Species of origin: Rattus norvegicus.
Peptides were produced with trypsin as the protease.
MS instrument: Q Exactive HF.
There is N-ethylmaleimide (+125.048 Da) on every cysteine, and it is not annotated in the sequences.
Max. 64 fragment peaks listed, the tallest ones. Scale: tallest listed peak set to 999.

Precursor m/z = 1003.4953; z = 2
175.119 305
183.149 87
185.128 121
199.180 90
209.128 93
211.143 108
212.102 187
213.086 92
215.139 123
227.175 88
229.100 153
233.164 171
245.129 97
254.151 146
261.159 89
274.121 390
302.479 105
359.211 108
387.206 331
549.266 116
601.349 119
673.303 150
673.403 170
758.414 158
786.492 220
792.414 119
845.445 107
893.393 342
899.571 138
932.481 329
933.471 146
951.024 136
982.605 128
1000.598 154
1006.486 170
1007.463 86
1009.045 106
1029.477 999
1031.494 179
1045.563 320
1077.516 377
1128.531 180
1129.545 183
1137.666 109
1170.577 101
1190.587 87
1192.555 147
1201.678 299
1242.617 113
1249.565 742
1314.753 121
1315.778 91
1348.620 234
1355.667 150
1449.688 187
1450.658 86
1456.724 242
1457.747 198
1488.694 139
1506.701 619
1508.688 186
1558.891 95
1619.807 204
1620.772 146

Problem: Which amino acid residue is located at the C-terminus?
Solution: Arginine (R)

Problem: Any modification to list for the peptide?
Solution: No, none to report.

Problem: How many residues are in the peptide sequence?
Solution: Length: 19 residues.

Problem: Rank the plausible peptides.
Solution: AAMLLGTVGDALGYGNVCR
Confidence: confident, 99%

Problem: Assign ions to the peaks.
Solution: 175.12 y1+ | 673.30 y5+ | 893.39 y7+ | 1006.49 y8+ | 1077.52 y9+ | 1192.56 y10+ | 1249.57 y11+ | 1348.62 y12+ | 1449.69 y13+ | 1506.70 y14+ | 1619.81 y15+ | 274.12 b3+ | 387.21 b4+ | 1488.69 y14-H2O+ | 359.21 a4+

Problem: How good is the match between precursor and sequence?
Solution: The calculated m/z equals 1003.4953; accordingly, the error equals 0.0 ppm.